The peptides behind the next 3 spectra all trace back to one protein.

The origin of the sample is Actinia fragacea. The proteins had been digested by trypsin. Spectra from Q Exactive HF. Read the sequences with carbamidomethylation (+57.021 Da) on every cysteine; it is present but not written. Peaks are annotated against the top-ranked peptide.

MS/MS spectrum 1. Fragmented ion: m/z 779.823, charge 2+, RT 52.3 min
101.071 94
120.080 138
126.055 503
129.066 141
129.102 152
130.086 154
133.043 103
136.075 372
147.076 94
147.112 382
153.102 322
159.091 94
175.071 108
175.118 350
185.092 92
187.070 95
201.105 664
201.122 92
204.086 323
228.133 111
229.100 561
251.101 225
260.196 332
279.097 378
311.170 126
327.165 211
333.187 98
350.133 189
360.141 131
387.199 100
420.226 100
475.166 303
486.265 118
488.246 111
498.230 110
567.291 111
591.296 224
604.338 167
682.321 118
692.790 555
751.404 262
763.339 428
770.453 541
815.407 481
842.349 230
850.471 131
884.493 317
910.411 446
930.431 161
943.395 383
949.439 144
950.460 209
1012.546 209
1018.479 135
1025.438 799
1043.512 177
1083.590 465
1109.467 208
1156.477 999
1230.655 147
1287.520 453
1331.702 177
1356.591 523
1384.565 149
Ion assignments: 147.112 y1 | 260.196 y2 | 591.296 y5 | 763.339 y7 | 910.411 y8 | 1025.438 y9 | 1156.477 y10 | 1287.520 y11 | 1384.565 y12 | 692.790 y12 2+ | 175.071 b2 | 129.102 y1-H2O | 130.086 y1-NH3 | 147.076 a2 | 360.141 int(PMM) | 475.166 int(PMMD) | 120.080 immonium F
Proposed peptides: {"SSPMMDFGDSDEIK": "high, 99%"}

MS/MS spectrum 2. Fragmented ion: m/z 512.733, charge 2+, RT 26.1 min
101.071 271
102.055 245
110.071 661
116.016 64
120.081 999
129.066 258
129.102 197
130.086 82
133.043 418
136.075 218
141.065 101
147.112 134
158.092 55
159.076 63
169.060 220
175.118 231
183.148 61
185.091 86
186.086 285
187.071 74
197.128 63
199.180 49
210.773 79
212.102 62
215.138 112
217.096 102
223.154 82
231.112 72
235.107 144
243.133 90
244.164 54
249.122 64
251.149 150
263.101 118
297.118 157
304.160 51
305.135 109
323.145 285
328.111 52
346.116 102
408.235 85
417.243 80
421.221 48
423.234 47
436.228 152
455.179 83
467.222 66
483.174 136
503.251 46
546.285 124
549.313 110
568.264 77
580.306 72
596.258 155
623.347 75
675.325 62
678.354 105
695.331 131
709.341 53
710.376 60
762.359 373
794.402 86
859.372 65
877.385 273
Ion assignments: 175.118 y1 | 304.160 y2 | 417.243 y3 | 546.285 y4 | 675.325 y5 | 762.359 y6 | 877.385 y7 | 263.101 b2 | 158.092 y1-NH3 | 859.372 y7-H2O | 235.107 a2 | 102.055 immonium E | 120.081 immonium F
Proposed peptides: {"FDSEELER": "high, 99%"}

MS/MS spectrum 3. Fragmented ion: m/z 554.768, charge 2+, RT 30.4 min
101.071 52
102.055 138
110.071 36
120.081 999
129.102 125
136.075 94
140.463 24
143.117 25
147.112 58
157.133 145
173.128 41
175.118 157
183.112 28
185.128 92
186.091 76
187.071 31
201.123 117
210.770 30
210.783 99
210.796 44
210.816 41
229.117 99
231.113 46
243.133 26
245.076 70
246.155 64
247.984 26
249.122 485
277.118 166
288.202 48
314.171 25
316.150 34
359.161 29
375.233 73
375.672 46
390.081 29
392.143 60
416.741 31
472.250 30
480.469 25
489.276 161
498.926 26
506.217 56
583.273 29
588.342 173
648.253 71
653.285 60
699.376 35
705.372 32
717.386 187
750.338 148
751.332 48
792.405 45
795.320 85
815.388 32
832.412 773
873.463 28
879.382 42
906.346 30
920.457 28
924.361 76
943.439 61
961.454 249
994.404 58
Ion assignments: 175.118 y1 | 288.202 y2 | 375.233 y3 | 489.276 y4 | 588.342 y5 | 717.386 y6 | 832.412 y7 | 961.454 y8 | 277.118 b2 | 392.143 b3 | 472.250 y4-NH3 | 699.376 y6-H2O | 815.388 y7-NH3 | 943.439 y8-H2O | 249.122 a2 | 173.128 int(SL-CO) | 183.112 int(SL-H2O) | 201.123 int(SL) | 229.117 int(EV) | 245.076 int(ED) | 102.055 immonium E | 120.081 immonium F
Proposed peptides: {"FEDEVNSLR": "high, 99%"}

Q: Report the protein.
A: GRIP and coiled-coil domain-containing protein 2-like (LOC116301995, A0A6P8IJG5, Actinia tenebrosa).